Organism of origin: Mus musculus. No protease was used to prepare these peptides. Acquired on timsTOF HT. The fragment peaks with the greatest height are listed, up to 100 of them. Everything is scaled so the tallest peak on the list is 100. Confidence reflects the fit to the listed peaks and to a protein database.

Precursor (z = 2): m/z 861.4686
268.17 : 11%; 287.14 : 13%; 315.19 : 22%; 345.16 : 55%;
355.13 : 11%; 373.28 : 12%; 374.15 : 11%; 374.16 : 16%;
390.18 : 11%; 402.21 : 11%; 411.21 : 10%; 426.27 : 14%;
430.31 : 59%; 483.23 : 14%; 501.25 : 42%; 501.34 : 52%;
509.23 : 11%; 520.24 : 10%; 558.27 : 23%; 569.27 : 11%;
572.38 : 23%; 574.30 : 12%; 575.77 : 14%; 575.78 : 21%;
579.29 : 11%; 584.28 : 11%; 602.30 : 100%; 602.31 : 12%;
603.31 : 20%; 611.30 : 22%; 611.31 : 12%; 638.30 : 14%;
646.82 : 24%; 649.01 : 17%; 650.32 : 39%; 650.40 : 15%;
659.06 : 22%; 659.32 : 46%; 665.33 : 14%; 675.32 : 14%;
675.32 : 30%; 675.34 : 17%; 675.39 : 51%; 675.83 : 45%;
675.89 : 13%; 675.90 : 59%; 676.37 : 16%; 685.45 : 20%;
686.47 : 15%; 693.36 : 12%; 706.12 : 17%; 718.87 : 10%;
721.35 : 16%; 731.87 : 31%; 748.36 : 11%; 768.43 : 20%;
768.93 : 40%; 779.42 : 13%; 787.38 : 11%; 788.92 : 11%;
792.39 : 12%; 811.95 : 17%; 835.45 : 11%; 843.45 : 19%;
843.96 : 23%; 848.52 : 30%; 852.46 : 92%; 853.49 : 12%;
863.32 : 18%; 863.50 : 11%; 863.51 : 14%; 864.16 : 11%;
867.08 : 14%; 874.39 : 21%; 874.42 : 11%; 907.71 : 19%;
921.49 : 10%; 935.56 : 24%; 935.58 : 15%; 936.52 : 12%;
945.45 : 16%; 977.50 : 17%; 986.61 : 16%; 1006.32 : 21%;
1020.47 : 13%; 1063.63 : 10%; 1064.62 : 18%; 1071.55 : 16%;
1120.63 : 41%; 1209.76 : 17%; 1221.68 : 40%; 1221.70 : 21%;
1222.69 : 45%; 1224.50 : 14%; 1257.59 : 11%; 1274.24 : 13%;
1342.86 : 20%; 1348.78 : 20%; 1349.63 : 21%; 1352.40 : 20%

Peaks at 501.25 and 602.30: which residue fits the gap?
The interval measures 101.05 and matches threonine (T), residue mass 101.05.

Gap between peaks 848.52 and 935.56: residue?
For a gap of 87.04, the match is serine (S), with residue mass 87.03.

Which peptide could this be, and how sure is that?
{"[+42.0106]-GSWKTGQSYLAAGLLK": "very strong"}

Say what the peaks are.
373.28 y3; 430.31 y4; 501.34 y5; 572.38 y6; 685.45 y7; 848.52 y8; 935.56 y9; 1063.63 y10; 1120.63 y11; 1221.68 y12; 675.39 y13^2; 768.43 y14^2; 811.95 y15^2; 501.25 b4; 602.30 b5; 659.32 b6; 787.38 b7; 874.42 b8; 575.78 b10^2; 611.30 b11^2; 646.82 b12^2; 1349.63 b13; 675.32 b13^2; 731.87 b14^2; 483.23 b4-H2O; 584.28 b5-H2O; 638.30 b12-NH3^2; 345.16 a3; 574.30 a5; 852.46 parent-H2O^2; 287.14 int(TGQ); 675.90 y13^2 isotope; 1222.69 y12 isotope